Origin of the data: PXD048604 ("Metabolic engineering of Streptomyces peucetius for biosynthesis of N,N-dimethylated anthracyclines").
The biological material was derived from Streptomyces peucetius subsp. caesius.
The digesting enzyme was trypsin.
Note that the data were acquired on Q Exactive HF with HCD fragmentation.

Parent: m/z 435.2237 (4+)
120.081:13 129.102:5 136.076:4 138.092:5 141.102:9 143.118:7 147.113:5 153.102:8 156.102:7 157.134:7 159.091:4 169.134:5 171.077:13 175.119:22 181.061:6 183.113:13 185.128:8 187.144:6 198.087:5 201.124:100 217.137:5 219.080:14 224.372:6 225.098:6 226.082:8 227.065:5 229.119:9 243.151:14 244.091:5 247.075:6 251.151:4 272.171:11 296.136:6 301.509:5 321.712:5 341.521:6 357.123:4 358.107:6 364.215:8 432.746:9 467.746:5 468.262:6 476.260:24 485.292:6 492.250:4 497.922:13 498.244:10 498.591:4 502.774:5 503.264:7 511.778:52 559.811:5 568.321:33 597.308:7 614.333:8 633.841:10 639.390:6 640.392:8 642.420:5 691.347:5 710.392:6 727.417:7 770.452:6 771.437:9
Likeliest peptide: DLQDMLASHLEGRPR
Probability correct: 99%
Mods: none
Chemical formula: C72H120N24O24S
Observed mass: 1736.866 Da
Order taken from the database: D1-L2, G12-R13
Fragment assignments:
120.081 13 unassigned
129.102 5 unassigned
136.076 4 unassigned
138.092 5 unassigned
141.102 9 unassigned
143.118 7 unassigned
147.113 5 unassigned
153.102 8 unassigned
156.102 7 unassigned
157.134 7 LA-CO internal
159.091 4 unassigned
169.134 5 unassigned
171.077 13 unassigned
175.119 22 y1
181.061 6 unassigned
183.113 13 unassigned
185.128 8 LA internal
187.144 6 unassigned
198.087 5 unassigned
201.124 100 a2
217.137 5 unassigned
219.080 14 DM-CO internal
224.372 6 unassigned
225.098 6 SH internal
226.082 8 unassigned
227.065 5 unassigned
229.119 9 b2
243.151 14 y4++
244.091 5 QD internal
247.075 6 DM internal
251.151 4 HL internal
272.171 11 y2
296.136 6 ASH internal
301.509 5 unassigned
321.712 5 unassigned
341.521 6 y9+++
357.123 4 unassigned
358.107 6 unassigned
364.215 8 y6++
432.746 9 y7++
467.746 5 y8-NH3++
468.262 6 y4-NH3
476.260 24 y8++
485.292 6 y4
492.250 4 unassigned
497.922 13 unassigned
498.244 10 unassigned
498.591 4 unassigned
502.774 5 y9-H2O++
503.264 7 y9-NH3++
511.778 52 y9++
559.811 5 y10-NH3++
568.321 33 y10++
597.308 7 y5-NH3
614.333 8 y5
633.841 10 y11++
639.390 6 unassigned
640.392 8 unassigned
642.420 5 unassigned
691.347 5 y12++
710.392 6 y6-NH3
727.417 7 y6
770.452 6 unassigned
771.437 9 unassigned